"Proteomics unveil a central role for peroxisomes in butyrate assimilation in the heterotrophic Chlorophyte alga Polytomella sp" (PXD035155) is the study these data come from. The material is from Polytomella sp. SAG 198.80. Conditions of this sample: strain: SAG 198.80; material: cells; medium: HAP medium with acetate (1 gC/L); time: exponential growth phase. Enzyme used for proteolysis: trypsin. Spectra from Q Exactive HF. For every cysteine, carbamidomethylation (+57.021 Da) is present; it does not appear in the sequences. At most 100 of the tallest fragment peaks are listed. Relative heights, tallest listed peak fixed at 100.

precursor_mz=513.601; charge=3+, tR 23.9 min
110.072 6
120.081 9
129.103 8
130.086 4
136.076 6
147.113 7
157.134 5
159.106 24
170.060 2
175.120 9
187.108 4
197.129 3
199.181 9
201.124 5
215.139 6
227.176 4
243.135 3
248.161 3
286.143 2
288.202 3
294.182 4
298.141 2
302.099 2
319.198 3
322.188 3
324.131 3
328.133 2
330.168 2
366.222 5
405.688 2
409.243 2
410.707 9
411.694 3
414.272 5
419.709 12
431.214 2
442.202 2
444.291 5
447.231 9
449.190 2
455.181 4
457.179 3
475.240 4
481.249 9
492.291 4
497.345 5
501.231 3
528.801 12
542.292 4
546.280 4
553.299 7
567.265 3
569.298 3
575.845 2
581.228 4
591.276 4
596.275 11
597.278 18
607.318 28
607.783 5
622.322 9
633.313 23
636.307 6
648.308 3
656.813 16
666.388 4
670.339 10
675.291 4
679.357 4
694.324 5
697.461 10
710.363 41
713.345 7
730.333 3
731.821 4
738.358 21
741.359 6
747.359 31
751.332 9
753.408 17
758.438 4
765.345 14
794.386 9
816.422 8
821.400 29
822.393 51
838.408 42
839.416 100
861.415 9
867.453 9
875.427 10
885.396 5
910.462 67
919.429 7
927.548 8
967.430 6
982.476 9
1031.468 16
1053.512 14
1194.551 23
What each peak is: 129.103 (y1-H2O) | 130.086 (y1-NH3) | 147.113 (y1) | 199.181 (a2) | 227.176 (b2) | 248.161 (y2) | 319.198 (y3) | 414.272 (y4-H2O) | 648.308 (y13-NH3++) | 656.813 (y13++) | 694.324 (b6) | 713.345 (y14++) | 751.332 (b7) | 794.386 (a8) | 822.393 (b8) | 982.476 (y10) | 1053.512 (y11)
Assignment: ILVCADGATSPLATK, carrying a sodium ion in place of a proton (+21.982 Da) at an undetermined site
Confidence: 40%
Observed mass: 1537.781 Da